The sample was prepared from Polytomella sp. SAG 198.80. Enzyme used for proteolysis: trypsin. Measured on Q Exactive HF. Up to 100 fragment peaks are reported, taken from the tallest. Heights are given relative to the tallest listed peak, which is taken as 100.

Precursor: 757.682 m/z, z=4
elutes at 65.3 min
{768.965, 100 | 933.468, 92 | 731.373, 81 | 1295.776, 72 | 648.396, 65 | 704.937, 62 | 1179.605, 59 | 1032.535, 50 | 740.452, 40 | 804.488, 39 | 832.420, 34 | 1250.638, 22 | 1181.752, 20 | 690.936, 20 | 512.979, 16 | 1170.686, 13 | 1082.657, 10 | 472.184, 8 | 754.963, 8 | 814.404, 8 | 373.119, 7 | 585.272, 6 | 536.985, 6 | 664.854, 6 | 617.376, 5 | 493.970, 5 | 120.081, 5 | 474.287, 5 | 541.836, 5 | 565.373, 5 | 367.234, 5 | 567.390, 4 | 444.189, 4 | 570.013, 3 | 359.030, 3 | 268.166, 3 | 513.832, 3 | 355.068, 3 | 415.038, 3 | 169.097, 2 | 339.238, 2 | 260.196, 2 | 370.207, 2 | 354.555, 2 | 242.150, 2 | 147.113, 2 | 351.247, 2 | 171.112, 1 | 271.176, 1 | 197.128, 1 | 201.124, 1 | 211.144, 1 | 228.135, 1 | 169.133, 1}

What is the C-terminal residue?
K = lysine.

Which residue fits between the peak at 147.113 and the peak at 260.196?
The gap equals 113.083 and corresponds to leucine or isoleucine (L/I), which has a residue mass of 113.084.

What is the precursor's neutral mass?
Evaluating 4 × (m/z − 1.00728) gives 3026.699 Da.

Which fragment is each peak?
147.113 y1; 260.196 y2; 474.287 y4; 731.373 y6; 832.420 y7; 933.468 y8; 1032.535 y9; 1179.605 y10; 1250.638 y11; 169.097 b2; 268.166 b3; 367.234 b4; 565.373 b6; 1082.657 b11; 541.836 b11^2+; 1181.752 b12; 1295.776 b14; 648.396 b14^2+; 704.937 b15^2+; 740.452 b16^2+; 768.965 b17^2+; 804.488 b18^2+; 814.404 y7-H2O; 339.238 a4; 169.133 int PV-CO; 171.112 int GI; 197.128 int PV; 201.124 int VT; 211.144 int PL; 228.135 int GGI; 242.150 int GIA; 373.119 int PC[Carbamidomethyl]D; 472.184 int PC[Carbamidomethyl]DV; 585.272 int PC[Carbamidomethyl]DVL; 120.081 imm F

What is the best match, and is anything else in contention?
APVVVVGHPLLVGGIAGAVAAFVTTPC[Carbamidomethyl]DVLK (confidence 99%)